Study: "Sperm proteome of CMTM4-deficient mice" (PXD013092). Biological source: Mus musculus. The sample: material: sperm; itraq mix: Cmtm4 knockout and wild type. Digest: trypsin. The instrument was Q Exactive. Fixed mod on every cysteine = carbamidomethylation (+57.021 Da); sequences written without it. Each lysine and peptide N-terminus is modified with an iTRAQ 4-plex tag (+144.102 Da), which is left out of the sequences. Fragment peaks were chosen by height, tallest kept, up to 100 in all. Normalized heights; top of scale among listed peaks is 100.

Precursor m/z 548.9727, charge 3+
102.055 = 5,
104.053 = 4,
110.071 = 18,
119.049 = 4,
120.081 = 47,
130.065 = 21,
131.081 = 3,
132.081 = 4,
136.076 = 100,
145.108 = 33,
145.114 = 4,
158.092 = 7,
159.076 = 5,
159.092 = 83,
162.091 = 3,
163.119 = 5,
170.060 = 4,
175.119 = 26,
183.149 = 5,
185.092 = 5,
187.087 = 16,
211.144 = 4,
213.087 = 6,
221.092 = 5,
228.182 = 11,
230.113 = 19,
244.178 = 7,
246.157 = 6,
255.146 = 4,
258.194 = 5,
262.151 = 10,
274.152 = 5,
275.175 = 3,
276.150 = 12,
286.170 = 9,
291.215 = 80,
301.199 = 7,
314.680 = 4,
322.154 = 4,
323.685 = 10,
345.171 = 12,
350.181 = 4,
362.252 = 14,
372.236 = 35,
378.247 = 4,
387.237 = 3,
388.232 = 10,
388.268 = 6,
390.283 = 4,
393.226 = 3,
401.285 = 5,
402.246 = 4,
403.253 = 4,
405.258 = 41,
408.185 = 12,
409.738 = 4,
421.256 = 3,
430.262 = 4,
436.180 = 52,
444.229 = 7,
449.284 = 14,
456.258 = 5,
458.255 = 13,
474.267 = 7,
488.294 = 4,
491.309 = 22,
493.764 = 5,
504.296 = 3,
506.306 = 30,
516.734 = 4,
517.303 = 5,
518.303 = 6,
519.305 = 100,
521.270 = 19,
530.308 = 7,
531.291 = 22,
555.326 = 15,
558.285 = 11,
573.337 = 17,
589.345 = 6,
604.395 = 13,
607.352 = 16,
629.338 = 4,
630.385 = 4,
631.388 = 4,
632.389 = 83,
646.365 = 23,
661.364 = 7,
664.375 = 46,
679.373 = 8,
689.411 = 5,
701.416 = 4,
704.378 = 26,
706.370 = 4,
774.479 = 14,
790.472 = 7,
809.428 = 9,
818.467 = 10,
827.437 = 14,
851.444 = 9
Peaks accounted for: y1 +K (291.22) | y2 +N (405.26) | y3 +T (506.31) | y4 +T (607.35) | y5 +G (664.38) | y6 +Y (827.44) | b1 +V (244.18) | b2 +Q (372.24) | b3 +F (519.31) | b4 +L (632.39) | b5 +W (818.47) | y2-NH3 (388.23) | y3-H2O (488.29) | y4-H2O (589.35) | y5-H2O (646.37) | y5-H2O^2 (323.69) | y6-H2O (809.43) | a3 (491.31) | a4 (604.40) | a5 (790.47) | GT-CO internal (131.08) | GT internal (159.08) | YG internal (221.09) | imm(F) (120.08) | imm(Y) (136.08) | imm(W) (159.09) | whole tag (145.11)
Assignment: VQFLWYGTTNK
Probability: 0.99
Could also be: none in contention
Modified residues: only the fixed ones; Formula: C73[13C]6H117N17[15N]2O19; Bonds covered: 10 of 10; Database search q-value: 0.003; Observed mass: 1643.896 Da; Order not fixed by the main ion series: none